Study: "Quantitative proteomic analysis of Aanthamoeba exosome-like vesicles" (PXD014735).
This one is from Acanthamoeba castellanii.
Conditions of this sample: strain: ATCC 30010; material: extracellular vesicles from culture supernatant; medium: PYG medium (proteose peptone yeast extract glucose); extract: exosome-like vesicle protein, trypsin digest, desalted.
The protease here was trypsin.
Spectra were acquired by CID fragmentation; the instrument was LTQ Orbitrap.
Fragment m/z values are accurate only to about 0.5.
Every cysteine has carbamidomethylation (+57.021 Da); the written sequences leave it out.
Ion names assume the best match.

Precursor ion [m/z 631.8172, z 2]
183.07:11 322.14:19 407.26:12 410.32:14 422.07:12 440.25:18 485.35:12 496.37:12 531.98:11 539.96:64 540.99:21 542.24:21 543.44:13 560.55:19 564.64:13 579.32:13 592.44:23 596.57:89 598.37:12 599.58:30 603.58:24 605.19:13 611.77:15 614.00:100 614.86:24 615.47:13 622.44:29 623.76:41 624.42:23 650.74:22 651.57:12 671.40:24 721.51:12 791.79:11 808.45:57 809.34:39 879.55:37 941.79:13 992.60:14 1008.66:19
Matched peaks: y2 = 322.14 | y3 = 485.35 | y4 = 542.24 | y5 = 671.40 | y6 = 808.45 | y7 = 879.55 | y7²⁺ = 440.25 | y9²⁺ = 539.96 | y10²⁺ = 596.57 | b6 = 592.44 | b7 = 721.51 | precursor-NH3²⁺ = 623.76
Interpretation: ALAQAHEGYFR
Match confidence: 0.99
Chemical formula: C57H83N17O16
Theoretical neutral mass: 1261.6204 Da
Precursor error: -0.4 ppm
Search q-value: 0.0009
Taxon: Acanthamoeba castellanii
Residues whose order the peaks leave open: A3-Q4, F10-R11